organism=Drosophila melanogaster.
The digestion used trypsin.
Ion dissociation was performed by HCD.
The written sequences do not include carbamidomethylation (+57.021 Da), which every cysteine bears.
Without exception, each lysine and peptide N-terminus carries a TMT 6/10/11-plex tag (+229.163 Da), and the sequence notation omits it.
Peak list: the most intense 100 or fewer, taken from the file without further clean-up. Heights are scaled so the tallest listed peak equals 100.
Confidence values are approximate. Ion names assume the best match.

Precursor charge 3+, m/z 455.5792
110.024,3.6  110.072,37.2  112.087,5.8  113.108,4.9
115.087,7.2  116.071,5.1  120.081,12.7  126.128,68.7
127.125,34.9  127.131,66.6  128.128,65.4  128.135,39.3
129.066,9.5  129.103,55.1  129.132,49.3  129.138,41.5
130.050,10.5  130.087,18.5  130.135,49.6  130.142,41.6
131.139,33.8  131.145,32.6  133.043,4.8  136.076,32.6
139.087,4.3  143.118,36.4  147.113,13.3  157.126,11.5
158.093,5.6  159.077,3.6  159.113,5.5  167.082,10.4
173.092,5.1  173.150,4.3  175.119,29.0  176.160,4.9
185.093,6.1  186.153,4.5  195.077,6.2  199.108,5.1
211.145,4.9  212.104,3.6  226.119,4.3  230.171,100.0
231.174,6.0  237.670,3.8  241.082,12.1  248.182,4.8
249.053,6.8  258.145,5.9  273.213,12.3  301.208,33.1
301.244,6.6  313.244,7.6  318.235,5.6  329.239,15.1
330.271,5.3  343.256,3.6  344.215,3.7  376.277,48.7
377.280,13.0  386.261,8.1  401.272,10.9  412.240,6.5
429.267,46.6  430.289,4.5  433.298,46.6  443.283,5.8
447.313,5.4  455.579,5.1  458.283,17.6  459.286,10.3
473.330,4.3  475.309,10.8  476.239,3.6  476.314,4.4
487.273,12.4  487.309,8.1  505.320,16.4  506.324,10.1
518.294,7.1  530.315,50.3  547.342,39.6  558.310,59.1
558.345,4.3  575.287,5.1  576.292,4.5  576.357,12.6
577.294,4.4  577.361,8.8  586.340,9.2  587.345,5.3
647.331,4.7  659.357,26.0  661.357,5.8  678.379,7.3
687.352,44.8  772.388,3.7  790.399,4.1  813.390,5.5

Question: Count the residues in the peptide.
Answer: The peptide has 8 residues.

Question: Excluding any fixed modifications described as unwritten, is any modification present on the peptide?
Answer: The answer is no.

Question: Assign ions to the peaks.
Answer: 126.13 [reporter ion], 127.13 [reporter ion], 127.13 [reporter ion], 128.13 [reporter ion], 128.14 [reporter ion], 129.13 [reporter ion], 129.14 [reporter ion], 130.14 [reporter ion], 130.14 [reporter ion], 131.14 [reporter ion], 131.15 [reporter ion], 230.17 [intact tag], 231.17 [intact tag iso1], 273.21 [a1], 301.21 [b1], 376.28 [y1], 377.28 [y1 iso1], 401.27 [a2], 412.24 [b2-17], 429.27 [b2], 433.30 [y2], 455.58 [parent^3], 530.32 [a3], 547.34 [y3], 558.31 [b3], 659.36 [a4], 661.36 [y4-17], 678.38 [y4], 687.35 [b4], 790.40 [y5-17]

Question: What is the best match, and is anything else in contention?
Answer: AQEEMNGK - high, 99%

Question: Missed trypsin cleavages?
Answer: No missed cleavages.